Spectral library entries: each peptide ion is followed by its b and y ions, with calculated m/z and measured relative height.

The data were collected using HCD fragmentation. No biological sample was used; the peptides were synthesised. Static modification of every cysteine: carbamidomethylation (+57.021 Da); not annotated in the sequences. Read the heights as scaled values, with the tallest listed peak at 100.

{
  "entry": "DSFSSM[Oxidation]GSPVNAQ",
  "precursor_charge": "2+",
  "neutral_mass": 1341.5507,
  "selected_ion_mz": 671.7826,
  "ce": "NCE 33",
  "peaks": [[147.076, 100, "y1"], [203.066, 7, "b2"], [218.114, 34, "y2"], [332.156, 10, "y3"], [350.135, 4, "b3"], [431.225, 1, "y4"], [437.167, 4, "b4"], [524.199, 1, "b5"], [528.278, 25, "y5"], [615.310, 2, "y6"], [728.256, 1, "b7"], [815.288, 4, "b8"], [912.340, 1, "b9"], [993.431, 2, "y10"]]
}

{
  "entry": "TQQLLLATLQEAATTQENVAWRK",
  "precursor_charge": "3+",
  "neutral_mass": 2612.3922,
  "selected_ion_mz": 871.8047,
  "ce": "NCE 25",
  "peaks": [[230.114, 40, "b2"], [358.172, 23, "b3"], [471.256, 22, "b4"], [584.340, 14, "b5"], [697.424, 5, "b6"], [752.381, 3, "y13²⁺"], [773.442, 3, "y6"], [816.410, 19, "y14²⁺"], [872.952, 16, "y15²⁺"], [923.476, 45, "y16²⁺"], [958.995, 83, "y17²⁺"], [1015.537, 100, "y18²⁺"], [1072.079, 76, "y19²⁺"], [1128.621, 52, "y20²⁺"], [1192.650, 94, "y21²⁺"]]
}

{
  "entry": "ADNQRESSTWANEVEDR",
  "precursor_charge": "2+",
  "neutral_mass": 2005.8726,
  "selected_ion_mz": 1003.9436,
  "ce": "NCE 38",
  "peaks": [[175.119, 100, "y1"], [187.071, 9, "b2"], [290.146, 36, "y2"], [301.114, 11, "b3"], [419.188, 10, "y3"], [429.173, 6, "b4"], [518.257, 23, "y4"], [585.274, 10, "b5"], [588.257, 4, "b10²⁺"], [623.776, 4, "b11²⁺"], [647.289, 11, "y11²⁺"], [647.299, 11, "y5"], [714.317, 4, "b6"], [745.319, 5, "b13²⁺"], [761.342, 12, "y6"], [789.861, 5, "y13²⁺"], [801.349, 5, "b7"], [832.380, 23, "y7"], [910.912, 39, "y15²⁺"], [989.428, 21, "b9"], [1018.459, 18, "y8"], [1119.506, 10, "y9"], [1175.508, 8, "b10"], [1206.539, 10, "y10"], [1293.571, 16, "y11"], [1360.588, 7, "b12"], [1422.613, 12, "y12"], [1489.630, 6, "b13"], [1832.768, 4, "b16"]]
}